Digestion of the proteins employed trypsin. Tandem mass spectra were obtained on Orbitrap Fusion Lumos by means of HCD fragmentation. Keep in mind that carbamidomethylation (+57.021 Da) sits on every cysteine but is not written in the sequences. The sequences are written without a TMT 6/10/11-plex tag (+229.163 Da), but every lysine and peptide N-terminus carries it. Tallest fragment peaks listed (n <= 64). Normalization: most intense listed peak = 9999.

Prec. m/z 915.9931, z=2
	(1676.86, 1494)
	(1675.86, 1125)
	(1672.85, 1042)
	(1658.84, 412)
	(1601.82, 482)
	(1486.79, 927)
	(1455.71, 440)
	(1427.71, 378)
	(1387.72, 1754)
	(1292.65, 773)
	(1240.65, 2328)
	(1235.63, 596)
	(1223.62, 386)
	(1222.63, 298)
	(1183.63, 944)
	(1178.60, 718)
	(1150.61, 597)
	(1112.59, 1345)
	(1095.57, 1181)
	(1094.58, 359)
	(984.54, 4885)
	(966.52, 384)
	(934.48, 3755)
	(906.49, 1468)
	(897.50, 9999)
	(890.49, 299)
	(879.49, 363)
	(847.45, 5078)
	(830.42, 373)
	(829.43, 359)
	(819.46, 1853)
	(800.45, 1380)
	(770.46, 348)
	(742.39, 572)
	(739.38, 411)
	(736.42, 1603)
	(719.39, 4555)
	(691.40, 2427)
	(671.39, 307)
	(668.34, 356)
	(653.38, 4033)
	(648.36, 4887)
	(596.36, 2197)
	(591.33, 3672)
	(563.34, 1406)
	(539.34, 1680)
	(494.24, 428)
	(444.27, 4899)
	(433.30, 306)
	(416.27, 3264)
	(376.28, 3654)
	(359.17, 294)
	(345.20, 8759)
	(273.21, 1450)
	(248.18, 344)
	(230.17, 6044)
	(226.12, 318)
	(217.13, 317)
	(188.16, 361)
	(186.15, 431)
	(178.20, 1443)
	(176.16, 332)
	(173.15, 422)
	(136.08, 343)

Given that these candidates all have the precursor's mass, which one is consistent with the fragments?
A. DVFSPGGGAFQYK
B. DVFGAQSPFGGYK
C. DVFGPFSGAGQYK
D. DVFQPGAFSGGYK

Answer: B

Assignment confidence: very strong, 99%
Matched peaks: 136.08 Y immonium; 230.17 tag ion; 345.20 b1; 359.17 int PFGG; 376.28 y1; 416.27 a2; 444.27 b2; 539.34 y2; 563.34 a3; 591.33 b3; 596.36 y3; 648.36 b4; 653.38 y4; 691.40 a5; 719.39 b5; 800.45 y5; 819.46 a6; 830.42 b6-NH3; 847.45 b6; 897.50 y6; 906.49 a7; 934.48 b7; 966.52 y7-H2O; 984.54 y7; 1094.58 y8-H2O; 1095.57 y8-NH3; 1112.59 y8; 1150.61 a9; 1178.60 b9; 1183.63 y9; 1223.62 y10-NH3; 1235.63 b10; 1240.65 y10; 1292.65 b11; 1387.72 y11; 1427.71 a12; 1455.71 b12; 1486.79 y12